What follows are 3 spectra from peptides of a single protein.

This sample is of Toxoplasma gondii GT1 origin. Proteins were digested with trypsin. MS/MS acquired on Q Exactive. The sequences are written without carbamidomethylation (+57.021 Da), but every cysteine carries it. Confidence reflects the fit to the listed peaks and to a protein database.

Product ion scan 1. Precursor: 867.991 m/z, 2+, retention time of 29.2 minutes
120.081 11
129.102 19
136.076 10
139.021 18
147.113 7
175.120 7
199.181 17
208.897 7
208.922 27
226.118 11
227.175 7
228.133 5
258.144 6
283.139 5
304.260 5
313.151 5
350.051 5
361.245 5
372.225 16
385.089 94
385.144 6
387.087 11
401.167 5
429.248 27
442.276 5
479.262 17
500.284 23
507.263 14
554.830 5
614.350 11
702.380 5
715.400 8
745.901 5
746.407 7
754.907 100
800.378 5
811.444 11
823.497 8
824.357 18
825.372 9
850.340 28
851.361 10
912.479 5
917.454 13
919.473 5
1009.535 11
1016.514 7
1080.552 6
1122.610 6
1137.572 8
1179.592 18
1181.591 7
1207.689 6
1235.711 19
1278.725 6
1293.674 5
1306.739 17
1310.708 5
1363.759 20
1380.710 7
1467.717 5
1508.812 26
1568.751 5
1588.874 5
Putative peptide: ILPTSDREPLIAGPQK
Reliability: 99%
Matched peaks: y(1)-H2O = 129.10 | y(1) = 147.11 | a(2) = 199.18 | internal PQ = 226.12 | b(2) = 227.18 | y(2)-NH3 = 258.14 | internal GPQ = 283.14 | y(3) = 372.23 | internal PTSD = 401.17 | y(4) = 429.25 | y(5) = 500.28 | y(10)^2 = 554.83 | y(14)-H2O^2 = 745.90 | y(14)-H2O^2 M+1 = 746.41 | y(14)^2 = 754.91 | y(15)^2 = 811.44 | y(8) = 823.50 | b(8) = 912.48 | b(9) = 1009.54 | b(10) = 1122.61 | b(11) = 1235.71 | y(12)-NH3 = 1293.67 | b(12) = 1306.74 | y(12) = 1310.71 | b(13) = 1363.76 | y(14) = 1508.81 | b(15) = 1588.87

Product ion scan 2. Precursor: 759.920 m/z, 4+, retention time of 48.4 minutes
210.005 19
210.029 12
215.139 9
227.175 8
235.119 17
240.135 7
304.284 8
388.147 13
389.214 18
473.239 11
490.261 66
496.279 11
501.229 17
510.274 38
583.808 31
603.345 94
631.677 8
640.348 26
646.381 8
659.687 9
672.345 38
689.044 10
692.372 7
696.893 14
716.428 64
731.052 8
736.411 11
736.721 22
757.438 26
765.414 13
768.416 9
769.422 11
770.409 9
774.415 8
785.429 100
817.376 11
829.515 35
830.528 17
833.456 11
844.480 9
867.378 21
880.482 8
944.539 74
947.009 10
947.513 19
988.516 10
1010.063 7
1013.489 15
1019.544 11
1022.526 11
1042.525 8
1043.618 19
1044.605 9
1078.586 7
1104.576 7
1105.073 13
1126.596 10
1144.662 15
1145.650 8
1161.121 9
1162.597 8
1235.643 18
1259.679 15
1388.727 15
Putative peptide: RPFEAAIPHFILQKEDTVDLLLTVDR
Reliability: 99%
Matched peaks: internal LT = 215.14 | internal IL = 227.18 | internal PH = 235.12 | y(3) = 389.21 | y(4)-NH3 = 473.24 | y(4) = 490.26 | internal QKED = 501.23 | b(9)^2 = 510.27 | b(10)^2 = 583.81 | y(5) = 603.35 | b(16)^3 = 631.68 | b(11)^2 = 640.35 | b(6) = 672.35 | b(12)^2 = 696.89 | y(6) = 716.43 | internal PHFILQ = 736.41 | b(19)^3 = 736.72 | a(7) = 757.44 | b(20)^3 = 774.42 | b(7) = 785.43 | y(7) = 829.52 | b(15)-H2O^2 = 880.48 | y(8) = 944.54 | b(16)^2 = 947.01 | b(16)^2 M+1 = 947.51 | b(17)-H2O^2 = 988.52 | b(9) = 1019.54 | y(9) = 1043.62 | b(19)^2 = 1104.58 | b(19)^2 M+1 = 1105.07 | y(10) = 1144.66 | b(20)^2 = 1161.12 | y(11) = 1259.68 | y(12) = 1388.73

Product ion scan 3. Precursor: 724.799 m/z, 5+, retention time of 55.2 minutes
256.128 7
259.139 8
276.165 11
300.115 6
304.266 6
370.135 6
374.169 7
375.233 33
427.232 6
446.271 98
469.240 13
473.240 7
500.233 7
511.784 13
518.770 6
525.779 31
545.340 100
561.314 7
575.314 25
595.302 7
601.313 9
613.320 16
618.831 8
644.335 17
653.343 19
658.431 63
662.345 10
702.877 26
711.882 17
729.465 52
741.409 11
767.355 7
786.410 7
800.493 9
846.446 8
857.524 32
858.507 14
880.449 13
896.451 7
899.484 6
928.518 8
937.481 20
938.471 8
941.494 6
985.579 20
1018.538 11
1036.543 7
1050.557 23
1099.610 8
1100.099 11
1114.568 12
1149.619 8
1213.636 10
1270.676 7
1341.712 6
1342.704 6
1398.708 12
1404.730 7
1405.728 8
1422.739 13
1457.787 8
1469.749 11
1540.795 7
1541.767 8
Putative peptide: DKHDASLLGLVSSVPDSSILKPEFVGAGAALVAVTR
Reliability: 99%
Matched peaks: y(2)-NH3 = 259.14 | y(2) = 276.17 | internal PEF = 374.17 | y(3) = 375.23 | y(4) = 446.27 | b(9)^2 = 469.24 | internal PEFV = 473.24 | internal PDSSI = 500.23 | b(10)^2 = 525.78 | y(5) = 545.34 | b(11)^2 = 575.31 | internal PDSSIL = 613.32 | b(12)^2 = 618.83 | b(13)-H2O^2 = 653.34 | y(6) = 658.43 | b(13)^2 = 662.35 | b(14)-H2O^2 = 702.88 | b(14)^2 = 711.88 | y(7) = 729.47 | b(7) = 767.36 | y(8) = 800.49 | y(9) = 857.52 | b(8) = 880.45 | b(18)-NH3^2 = 896.45 | b(9) = 937.48 | y(11) = 985.58 | b(10) = 1050.56 | y(22)^2 = 1099.61 | b(11) = 1149.62 | b(14)-H2O = 1404.73 | b(14)-NH3 = 1405.73 | b(14) = 1422.74 | y(15) = 1457.79

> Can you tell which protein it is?
Rhoptry protein ROP15 (TGGT1_211290, S7UKJ6).

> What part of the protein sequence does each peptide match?
DKHDASLLGLVSSVPDSSILKPEFVGAGAALVAVTR (77-112), ILPTSDREPLIAGPQK (163-178), RPFEAAIPHFILQKEDTVDLLLTVDR (223-248).

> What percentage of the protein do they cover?
The sequence coverage is 78 of 333 residues, equal to 23%.